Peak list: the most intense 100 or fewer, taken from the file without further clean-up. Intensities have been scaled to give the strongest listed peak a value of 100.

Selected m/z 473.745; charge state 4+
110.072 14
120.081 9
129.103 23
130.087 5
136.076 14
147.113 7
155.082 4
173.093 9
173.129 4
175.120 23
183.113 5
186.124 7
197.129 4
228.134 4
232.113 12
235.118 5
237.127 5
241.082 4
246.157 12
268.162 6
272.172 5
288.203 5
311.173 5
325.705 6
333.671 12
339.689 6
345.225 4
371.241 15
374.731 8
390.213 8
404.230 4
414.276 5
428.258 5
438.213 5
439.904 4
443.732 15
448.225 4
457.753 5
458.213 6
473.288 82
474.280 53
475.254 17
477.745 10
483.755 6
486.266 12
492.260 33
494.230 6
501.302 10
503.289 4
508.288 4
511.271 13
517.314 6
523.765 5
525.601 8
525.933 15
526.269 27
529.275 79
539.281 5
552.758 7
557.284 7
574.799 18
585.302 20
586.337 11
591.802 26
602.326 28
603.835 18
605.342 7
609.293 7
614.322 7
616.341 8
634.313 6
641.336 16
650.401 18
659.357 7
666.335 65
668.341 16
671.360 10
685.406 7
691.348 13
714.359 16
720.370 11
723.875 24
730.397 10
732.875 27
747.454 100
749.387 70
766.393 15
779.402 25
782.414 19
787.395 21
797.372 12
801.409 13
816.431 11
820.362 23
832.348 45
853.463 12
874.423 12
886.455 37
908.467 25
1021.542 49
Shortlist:
1. AEVQEEGKLELHGPEAR | 99%
Modifications: none | Monoisotopic mass: 1890.9436 Da | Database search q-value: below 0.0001 | Measured neutral mass: 1890.951 Da | Order not fixed by the main ion series: A1-Q4, G7-K8, G13-E15
Marked peaks: 175.120 y1, 246.157 y2, 529.275 y5, 666.335 y6, 333.671 y6 2+, 390.213 y7 2+, 908.467 y8, 1021.542 y9, 511.271 y9 2+, 603.835 y11 2+, 732.875 y13 2+, 557.284 b10 2+, 659.357 y12-H2O 2+, 723.875 y13-H2O 2+, 483.755 b9-H2O 2+, 173.093 a2, 110.072 immonium H

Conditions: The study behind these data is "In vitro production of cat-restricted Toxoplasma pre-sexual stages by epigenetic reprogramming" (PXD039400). The study's record names Homo sapiens and Toxoplasma gondii RH. Conditions of this sample: strain: RH AP2XII-1 mAID / AP2XI-2 mAID; material: infected human foreskin fibroblast cells; genotype: AP2XII-1 and AP2XI-2 conditional double knockdown (auxin-inducible degron); treatment: indole-3-acetic acid (AP2 depletion); time: 48 h; medium: DMEM with 10% fetal bovine serum. Proteins were digested with trypsin. The experiment used Q Exactive HF as its mass spectrometer.